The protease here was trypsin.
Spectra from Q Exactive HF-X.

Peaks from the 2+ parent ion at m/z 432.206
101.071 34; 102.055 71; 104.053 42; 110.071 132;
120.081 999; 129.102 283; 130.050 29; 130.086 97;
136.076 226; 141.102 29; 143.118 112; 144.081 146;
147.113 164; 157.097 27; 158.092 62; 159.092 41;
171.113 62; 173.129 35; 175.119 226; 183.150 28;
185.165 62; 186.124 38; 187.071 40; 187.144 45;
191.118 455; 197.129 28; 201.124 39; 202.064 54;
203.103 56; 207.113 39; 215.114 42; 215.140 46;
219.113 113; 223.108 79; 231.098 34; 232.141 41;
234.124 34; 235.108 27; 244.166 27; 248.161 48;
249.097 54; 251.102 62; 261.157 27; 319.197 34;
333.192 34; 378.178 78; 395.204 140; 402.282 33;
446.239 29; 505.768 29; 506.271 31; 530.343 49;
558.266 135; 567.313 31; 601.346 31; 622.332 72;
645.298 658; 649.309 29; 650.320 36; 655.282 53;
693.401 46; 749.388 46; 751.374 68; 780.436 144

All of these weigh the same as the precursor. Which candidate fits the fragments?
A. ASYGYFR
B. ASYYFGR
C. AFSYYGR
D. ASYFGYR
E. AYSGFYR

It's C: AFSYYGR. Match counts for b and y ions: 1 for A, 2 for B, 6 for C, 2 for D and 2 for E.

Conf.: high
Assignments: 120.081 [imm. F], 136.076 [imm. Y], 158.092 [y1-NH3], 175.119 [y1], 191.118 [a2], 207.113 [int(FS-CO)], 215.114 [y2-NH3], 219.113 [b2], 223.108 [int(SY-CO)], 232.141 [y2], 235.108 [int(FS)], 251.102 [int(SY)], 378.178 [y3-NH3], 395.204 [y3], 558.266 [y4], 645.298 [y5]